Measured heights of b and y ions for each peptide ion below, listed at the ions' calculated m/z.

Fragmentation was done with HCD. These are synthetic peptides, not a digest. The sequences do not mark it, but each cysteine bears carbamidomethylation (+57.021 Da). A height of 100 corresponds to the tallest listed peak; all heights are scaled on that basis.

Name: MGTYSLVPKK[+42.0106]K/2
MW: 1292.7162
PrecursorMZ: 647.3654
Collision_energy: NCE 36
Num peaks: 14
147.113 3 y1
189.069 13 b2
290.117 16 b3
421.279 2 y7^2+
445.313 7 y3
502.811 2 y8^2+
542.366 100 y4
581.845 1 y10^2+
641.434 18 y5
754.519 8 y6
841.551 22 y7
1004.614 6 y8
1105.662 1 y9
1162.683 3 y10

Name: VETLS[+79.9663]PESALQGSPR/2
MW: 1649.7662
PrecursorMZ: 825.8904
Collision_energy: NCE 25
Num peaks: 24
175.119 3 y1
229.118 20 b2
272.172 26 y2
330.166 24 b3
359.204 6 y3
416.225 37 y4
443.250 7 b4
521.270 4 y10^2+
544.284 24 y5
604.769 6 y11^2+
657.368 18 y6
661.311 10 y12^2+
711.835 48 y13^2+
728.405 18 y7
776.356 13 y14^2+
815.437 24 y8
836.344 5 b7
944.480 6 y9
1041.532 100 y10
1107.497 4 b10
1208.531 45 y11
1235.556 7 b11
1321.615 7 y12
1422.662 5 y13

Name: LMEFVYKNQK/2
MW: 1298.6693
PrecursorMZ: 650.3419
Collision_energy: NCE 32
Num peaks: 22
147.113 32 y1
245.132 85 b2
275.171 7 y2
340.690 2 y5^2+
374.174 50 b3
389.214 42 y3
390.224 7 y6^2+
463.758 23 y7^2+
517.309 34 y4
521.243 18 b4
528.280 33 y8^2+
577.289 2 b9^2+
593.800 46 y9^2+
620.311 7 b5
680.373 100 y5
779.441 60 y6
783.375 2 b6
926.509 68 y7
1025.512 4 b8
1055.552 86 y8
1153.571 2 b9
1186.593 12 y9

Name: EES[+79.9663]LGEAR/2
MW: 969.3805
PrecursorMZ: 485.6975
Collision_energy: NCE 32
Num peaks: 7
175.119 8 y1
246.156 27 y2
259.092 2 b2
375.199 12 y3
432.220 100 y4
545.304 10 y5
712.303 3 y6

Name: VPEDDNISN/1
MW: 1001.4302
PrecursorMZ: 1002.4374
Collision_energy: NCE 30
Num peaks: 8
197.128 12 b2
326.171 14 b3
441.198 14 b4
556.225 32 b5
670.268 100 b6
783.352 64 b7
870.384 19 b8
903.369 26 y8

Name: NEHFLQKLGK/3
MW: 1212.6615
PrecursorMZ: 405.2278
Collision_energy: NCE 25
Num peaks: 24
147.113 13 y1
159.113 2 y3^2+
204.134 32 y2
223.160 4 y4^2+
244.093 12 b2
287.190 3 y5^2+
317.218 45 y3
321.156 2 b5^2+
343.732 7 y6^2+
381.152 13 b3
385.185 1 b6^2+
417.266 24 y7^2+
445.313 35 y4
449.233 1 b7^2+
485.795 100 y8^2+
505.775 5 b8^2+
528.220 20 b4
534.285 6 b9^2+
550.317 31 y9^2+
573.372 23 y5
641.304 17 b5
686.456 18 y6
769.363 8 b6
833.524 17 y7